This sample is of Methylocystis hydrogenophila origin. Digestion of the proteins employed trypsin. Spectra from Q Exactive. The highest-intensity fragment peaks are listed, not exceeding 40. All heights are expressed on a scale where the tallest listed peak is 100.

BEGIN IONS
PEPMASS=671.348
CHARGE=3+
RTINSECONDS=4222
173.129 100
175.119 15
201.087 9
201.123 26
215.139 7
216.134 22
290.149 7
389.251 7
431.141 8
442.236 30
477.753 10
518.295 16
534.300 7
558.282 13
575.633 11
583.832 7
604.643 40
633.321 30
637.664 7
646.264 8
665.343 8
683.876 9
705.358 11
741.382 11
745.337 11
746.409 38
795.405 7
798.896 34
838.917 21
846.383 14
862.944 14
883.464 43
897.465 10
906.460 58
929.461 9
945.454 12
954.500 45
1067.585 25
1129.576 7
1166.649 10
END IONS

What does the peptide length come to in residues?
The peptide is 18 residues long.

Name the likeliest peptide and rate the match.
TVSKDDAEVLAHLDETLR
Certainty: 99%
Other possibilities: n/a

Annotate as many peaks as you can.
a2	173.13
y16++	906.46
y8	954.50
y7	883.46
y16+++	604.64
y6	746.41
y14++	798.90
y5	633.32
y7++	442.24
b2	201.12
y9	1067.59
int. SK	216.13
y4	518.30
y1	175.12
b8	846.38
y15++	862.94
b9	945.45
y13++	741.38
y15+++	575.63
y10	1166.65
y8++	477.75
y12++	683.88
int. AE	201.09
prec-H2O+++	665.34
int. DDAE	431.14
y9++	534.30
y3	389.25
b11	1129.58
y10++	583.83
y17+++	637.66
int. TL	215.14